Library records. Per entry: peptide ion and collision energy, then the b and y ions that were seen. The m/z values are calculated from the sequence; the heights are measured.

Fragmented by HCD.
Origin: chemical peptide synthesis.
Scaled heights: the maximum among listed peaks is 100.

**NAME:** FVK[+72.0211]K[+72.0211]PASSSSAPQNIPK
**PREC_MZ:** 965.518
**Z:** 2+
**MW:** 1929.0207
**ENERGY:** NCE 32
idx          MZ           int (%)      assignment
1            1483.775     12           y14
2            1283.659     100          y13
3            1234.631     1            b11
4            1186.606     6            y12
5            1163.594     2            b10
6            1115.569     3            y11
7            1076.562     7            b9
8            1028.537     11           y10
9            941.505      6            y9
10           892.465      3            b16 2+
11           854.473      9            y8
12           842.449      2            y15 2+
13           767.441      3            y7
14           744.429      1            b5
15           742.391      17           y14 2+
16           696.404      40           y6
17           647.376      11           b4
18           642.333      2            y13 2+
19           471.293      2            y4
20           447.260      74           b3
21           357.250      2            y3
22           247.144      4            b2
23           244.166      27           y2
24           147.113      11           y1

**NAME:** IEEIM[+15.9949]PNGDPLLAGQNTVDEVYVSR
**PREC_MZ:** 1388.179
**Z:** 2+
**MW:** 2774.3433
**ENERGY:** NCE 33
idx          MZ           int (%)      assignment
1            1760.918     58           y16
2            1366.660     100          y12
3            752.394      53           y6
4            372.177      38           b3
5            175.119      62           y1

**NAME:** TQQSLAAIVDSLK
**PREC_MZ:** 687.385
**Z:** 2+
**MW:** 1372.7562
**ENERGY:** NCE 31
idx          MZ           int (%)      assignment
1            1227.658     4            b12
2            1144.657     35           y11
3            1016.599     28           y10
4            929.567      22           y9
5            912.515      98           b9
6            816.483      22           y8
7            745.445      21           y7
8            700.362      29           b7
9            629.325      24           b6
10           561.324      1            y5
11           558.288      2            b5
12           462.256      6            y4
13           445.204      13           b4
14           373.226      3            y7 2+
15           347.229      34           y3
16           260.197      18           y2
17           230.114      100          b2
18           147.113      43           y1

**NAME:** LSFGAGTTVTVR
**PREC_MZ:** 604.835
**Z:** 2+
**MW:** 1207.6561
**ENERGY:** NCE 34
idx          MZ           int (%)      assignment
1            1095.579     12           y11
2            1008.547     20           y10
3            861.479      53           y9
4            804.457      23           y8
5            733.420      38           y7
6            676.399      5            y6
7            575.351      8            y5
8            474.303      6            y4
9            367.214      8            y7 2+
10           201.123      25           b2
11           175.119      100          y1

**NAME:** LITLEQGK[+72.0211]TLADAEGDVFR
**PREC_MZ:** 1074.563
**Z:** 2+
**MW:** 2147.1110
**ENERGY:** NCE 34
idx          MZ           int (%)      assignment
1            1578.776     15           y14
2            1450.717     51           y13
3            1193.580     77           y11
4            1092.532     41           y10
5            979.448      61           y9
6            908.411      49           y8
7            793.384      100          y7
8            722.347      13           y6
9            593.304      54           y5
10           421.256      63           y3
11           328.223      67           b3
12           322.187      24           y2
13           227.175      73           b2
14           175.119      71           y1

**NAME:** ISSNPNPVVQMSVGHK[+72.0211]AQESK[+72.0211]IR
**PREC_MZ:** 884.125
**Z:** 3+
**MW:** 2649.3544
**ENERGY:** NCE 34
idx          MZ           int (%)      assignment
1            1841.954     7            y15
2            1742.885     13           y14
3            1614.827     13           y13
4            1483.786     22           y12
5            1396.754     8            y11
6            1297.686     38           y10
7            1269.142     4            y22 2+
8            1240.664     15           y9
9            1182.110     3            y20 2+
10           1125.089     49           y19 2+
11           1103.605     24           y8
12           1082.029     6            b20 2+
13           1076.563     17           y18 2+
14           1019.541     100          y17 2+
15           971.015      7            y16 2+
16           921.481      30           y15 2+
17           903.489      26           y7
18           871.946      13           y14 2+
19           832.452      12           y6
20           807.917      11           y13 2+
21           742.397      9            y12 2+
22           704.394      8            y5
23           698.881      2            y11 2+
24           649.347      6            y10 2+
25           620.836      6            y9 2+
26           613.294      2            b6
27           575.351      11           y4
28           488.319      3            y3
29           402.198      8            b4
30           288.203      5            y2
31           201.123      19           b2
32           175.119      16           y1